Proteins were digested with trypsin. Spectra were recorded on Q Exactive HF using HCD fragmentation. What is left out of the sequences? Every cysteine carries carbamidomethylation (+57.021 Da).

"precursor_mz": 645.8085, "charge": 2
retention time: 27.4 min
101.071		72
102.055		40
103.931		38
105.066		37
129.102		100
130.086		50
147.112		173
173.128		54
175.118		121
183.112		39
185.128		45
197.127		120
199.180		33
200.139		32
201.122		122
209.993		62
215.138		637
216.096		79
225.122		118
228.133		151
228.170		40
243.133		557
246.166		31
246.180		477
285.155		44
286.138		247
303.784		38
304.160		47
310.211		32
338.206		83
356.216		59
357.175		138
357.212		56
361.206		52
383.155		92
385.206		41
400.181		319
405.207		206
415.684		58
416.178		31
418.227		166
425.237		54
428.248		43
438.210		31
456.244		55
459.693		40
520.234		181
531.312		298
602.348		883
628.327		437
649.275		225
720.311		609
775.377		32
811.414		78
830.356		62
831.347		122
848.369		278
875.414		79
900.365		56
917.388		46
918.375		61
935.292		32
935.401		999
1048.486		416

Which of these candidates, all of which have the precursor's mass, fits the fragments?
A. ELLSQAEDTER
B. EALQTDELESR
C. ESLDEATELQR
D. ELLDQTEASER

A: ELLSQAEDTER. Counting the matched b and y ions gives 11 for A, 1 for B, 1 for C and 6 for D.

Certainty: 0.99
Peak labels: {"imm(Q)": 101.071, "a1": 102.055, "LS-CO internal": 173.128, "y1": 175.118, "LS-H2O internal": 183.112, "LS internal": 201.122, "a2": 215.138, "SQ internal": 216.096, "b2-H2O": 225.122, "b2": 243.133, "y2": 304.160, "b3-H2O": 338.206, "b3": 356.216, "y3": 405.207, "y7-H2O^2": 415.684, "y7-NH3^2": 416.178, "b4-H2O": 425.237, "y8-NH3^2": 459.693, "y4": 520.234, "y5": 649.275, "y6": 720.311, "y7-H2O": 830.356, "y7-NH3": 831.347, "y7": 848.369, "y8-H2O": 917.388, "y8-NH3": 918.375, "y8": 935.401, "y9": 1048.486}